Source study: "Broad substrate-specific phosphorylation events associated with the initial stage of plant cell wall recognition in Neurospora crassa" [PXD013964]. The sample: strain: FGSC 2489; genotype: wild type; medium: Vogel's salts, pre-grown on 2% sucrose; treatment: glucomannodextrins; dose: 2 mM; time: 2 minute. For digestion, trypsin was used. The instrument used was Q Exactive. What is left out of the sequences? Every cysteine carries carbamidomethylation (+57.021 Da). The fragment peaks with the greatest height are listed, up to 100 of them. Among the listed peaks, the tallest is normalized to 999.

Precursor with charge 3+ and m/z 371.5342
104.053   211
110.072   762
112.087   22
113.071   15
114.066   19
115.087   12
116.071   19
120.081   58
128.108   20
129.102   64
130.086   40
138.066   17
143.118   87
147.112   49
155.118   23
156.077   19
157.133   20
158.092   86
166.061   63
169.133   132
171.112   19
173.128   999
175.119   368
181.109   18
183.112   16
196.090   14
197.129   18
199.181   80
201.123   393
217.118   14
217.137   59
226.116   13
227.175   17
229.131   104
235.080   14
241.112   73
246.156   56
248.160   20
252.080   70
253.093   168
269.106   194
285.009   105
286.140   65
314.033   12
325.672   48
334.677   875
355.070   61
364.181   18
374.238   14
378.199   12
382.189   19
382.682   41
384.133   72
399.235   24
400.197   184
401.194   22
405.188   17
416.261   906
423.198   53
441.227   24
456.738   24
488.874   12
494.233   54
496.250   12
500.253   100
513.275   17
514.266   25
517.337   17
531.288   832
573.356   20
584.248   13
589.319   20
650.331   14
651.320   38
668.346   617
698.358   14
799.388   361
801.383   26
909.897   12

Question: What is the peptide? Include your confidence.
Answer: ISLMHDGLAR
How sure: confident
Alternative assignments: none close

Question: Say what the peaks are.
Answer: 175.12 [y1]; 246.16 [y2]; 416.26 [y4]; 531.29 [y5]; 668.35 [y6]; 334.68 [y6²⁺]; 799.39 [y7]; 400.20 [y7²⁺]; 456.74 [y8²⁺]; 500.25 [y9²⁺]; 201.12 [b2]; 158.09 [y1-NH3]; 229.13 [y2-NH3]; 399.24 [y4-NH3]; 513.28 [y5-H2O]; 514.27 [y5-NH3]; 650.33 [y6-H2O]; 651.32 [y6-NH3]; 325.67 [y6-H2O²⁺]; 183.11 [b2-H2O]; 173.13 [a2]; 143.12 [int(GL-CO)]; 171.11 [int(GL)]; 241.11 [int(MH-CO)]; 253.09 [int(HD)]; 269.11 [int(MH)]; 286.14 [int(DGL)]; 382.19 [int(LMH)]; 384.13 [int(MHD)]; 423.20 [int(HDGL)]; 104.05 [imm. M]; 110.07 [imm. H]; 112.09 [imm. R-NH3]

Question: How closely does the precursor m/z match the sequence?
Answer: From the calculated m/z, 371.5342, an error of 0.0 ppm follows.

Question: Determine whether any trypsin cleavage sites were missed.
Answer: The peptide contains none.